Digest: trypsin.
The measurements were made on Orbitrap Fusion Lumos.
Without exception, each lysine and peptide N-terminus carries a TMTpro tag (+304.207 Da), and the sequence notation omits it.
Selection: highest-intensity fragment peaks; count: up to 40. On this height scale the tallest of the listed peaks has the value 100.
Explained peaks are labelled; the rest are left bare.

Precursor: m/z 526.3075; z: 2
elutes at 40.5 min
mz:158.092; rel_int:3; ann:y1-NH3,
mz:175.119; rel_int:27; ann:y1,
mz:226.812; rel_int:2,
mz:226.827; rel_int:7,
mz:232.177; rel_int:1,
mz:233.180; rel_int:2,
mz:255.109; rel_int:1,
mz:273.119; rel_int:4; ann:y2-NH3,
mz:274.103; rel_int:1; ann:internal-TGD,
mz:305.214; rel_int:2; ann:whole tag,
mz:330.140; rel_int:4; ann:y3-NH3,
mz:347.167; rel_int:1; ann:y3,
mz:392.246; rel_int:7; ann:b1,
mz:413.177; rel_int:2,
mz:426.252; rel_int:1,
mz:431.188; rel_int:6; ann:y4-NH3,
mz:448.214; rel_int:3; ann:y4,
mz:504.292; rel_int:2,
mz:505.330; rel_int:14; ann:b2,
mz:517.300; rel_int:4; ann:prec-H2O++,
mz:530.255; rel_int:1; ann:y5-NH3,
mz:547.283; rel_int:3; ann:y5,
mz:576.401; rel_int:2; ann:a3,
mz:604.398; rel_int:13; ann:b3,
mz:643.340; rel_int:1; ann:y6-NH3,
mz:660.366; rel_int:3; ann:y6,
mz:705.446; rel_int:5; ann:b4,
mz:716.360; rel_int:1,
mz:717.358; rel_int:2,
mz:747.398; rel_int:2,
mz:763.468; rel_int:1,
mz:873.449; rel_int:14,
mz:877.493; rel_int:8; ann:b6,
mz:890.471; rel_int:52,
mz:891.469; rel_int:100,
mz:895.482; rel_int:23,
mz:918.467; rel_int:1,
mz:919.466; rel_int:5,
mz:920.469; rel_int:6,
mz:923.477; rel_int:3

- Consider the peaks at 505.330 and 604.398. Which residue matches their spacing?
  A residue mass of 99.068, that of valine (V), matches the observed gap of 99.068.

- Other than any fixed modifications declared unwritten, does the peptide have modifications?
  The answer is no.

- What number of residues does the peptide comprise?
  Length: 7 residues.

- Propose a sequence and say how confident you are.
  SLVTGDR - very high

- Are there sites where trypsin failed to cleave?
  No missed sites.

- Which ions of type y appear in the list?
  y1, y3, y4, y5 and y6.